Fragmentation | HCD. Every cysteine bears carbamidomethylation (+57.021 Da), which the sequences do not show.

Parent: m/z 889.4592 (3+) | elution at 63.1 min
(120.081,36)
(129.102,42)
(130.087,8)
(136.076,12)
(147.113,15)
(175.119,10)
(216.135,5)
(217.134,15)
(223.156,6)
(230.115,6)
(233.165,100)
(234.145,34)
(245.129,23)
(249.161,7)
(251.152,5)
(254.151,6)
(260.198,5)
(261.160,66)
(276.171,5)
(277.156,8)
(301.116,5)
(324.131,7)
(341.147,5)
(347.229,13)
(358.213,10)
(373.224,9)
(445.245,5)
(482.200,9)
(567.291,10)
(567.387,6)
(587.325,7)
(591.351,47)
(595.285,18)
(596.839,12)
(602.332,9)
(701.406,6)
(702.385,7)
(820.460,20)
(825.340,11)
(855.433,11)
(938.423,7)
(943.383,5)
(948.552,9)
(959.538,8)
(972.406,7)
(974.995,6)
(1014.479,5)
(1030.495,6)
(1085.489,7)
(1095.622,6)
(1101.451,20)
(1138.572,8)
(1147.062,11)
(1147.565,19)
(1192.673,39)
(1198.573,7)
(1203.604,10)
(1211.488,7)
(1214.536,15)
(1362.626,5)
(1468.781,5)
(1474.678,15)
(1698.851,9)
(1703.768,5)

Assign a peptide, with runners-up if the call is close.
IFIGTGEHIDDFEPFKTQPFISK
Probability: 99%

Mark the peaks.
Imm-F	120.081
y1-H2O	129.102
y1-NH3	130.087
y1	147.113
y2-H2O	216.135
int PF-CO	217.134
int HI-CO	223.156
int TQ	230.115
a2	233.165
y2	234.145
int PF	245.129
int HI	251.152
b2	261.160
int FK	276.171
int GEH	324.131
y3	347.229
int PFI	358.213
int PFK	373.224
int PFIS	445.245
y5	591.351
y10 2+	596.839
int PFKTQ	602.332
y6-H2O	701.406
y6-NH3	702.385
y7	820.460
b8	855.433
y8	948.552
y16 2+	974.995
y9	1095.622
y20 2+	1147.062
y20 2+ iso1	1147.565
y10	1192.673
b11	1198.573
y21 2+	1203.604
y12	1468.781
b13	1474.678
y14	1698.851

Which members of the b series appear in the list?
b2, b8, b11 and b13.

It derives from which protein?
Signal recognition particle subunit SRP54 (SRP54, P61011), residues 271 to 293.

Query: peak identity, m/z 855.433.
m/z: 855.433 | Ion: b8 | Description: the first 8 residues (IFIGTGEH), charge 1+

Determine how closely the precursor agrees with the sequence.
The mass error is +4.9 ppm, as the calculated m/z is 889.4549.